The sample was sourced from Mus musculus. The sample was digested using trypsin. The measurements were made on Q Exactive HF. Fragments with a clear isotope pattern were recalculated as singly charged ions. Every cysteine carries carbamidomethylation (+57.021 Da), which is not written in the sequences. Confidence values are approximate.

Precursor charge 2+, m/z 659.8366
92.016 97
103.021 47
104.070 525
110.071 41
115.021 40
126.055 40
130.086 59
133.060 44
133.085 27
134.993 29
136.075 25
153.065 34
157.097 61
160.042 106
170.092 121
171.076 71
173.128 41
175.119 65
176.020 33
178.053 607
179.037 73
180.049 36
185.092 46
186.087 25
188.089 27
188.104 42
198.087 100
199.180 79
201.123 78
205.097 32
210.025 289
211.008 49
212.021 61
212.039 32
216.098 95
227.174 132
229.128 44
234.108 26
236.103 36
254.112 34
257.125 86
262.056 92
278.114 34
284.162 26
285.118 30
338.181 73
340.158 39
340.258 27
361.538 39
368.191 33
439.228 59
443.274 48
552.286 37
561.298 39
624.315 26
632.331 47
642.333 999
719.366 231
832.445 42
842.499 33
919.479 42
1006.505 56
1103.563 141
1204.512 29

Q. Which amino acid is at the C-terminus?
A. The residue is arginine (R).

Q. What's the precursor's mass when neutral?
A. It comes to 1317.659 Da, via (m/z − 1.00728) × 2.

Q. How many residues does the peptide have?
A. Number of residues: 13.

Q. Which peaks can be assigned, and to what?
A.
175.119: y1
561.298: y5
632.331: y6
719.366: y7
832.445: y8
919.479: y9
1006.505: y10
1103.563: y11
552.286: y11++
216.098: b2
198.087: b2-H2O
188.104: a2

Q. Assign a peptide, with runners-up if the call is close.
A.
#1 QSPSSLSASLGER [99%]

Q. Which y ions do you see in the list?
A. y1, y5, y6, y7, y8, y9, y10 and y11.

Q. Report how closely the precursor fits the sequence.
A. Referenced to the computed m/z of 659.8335, the error is +4.7 ppm.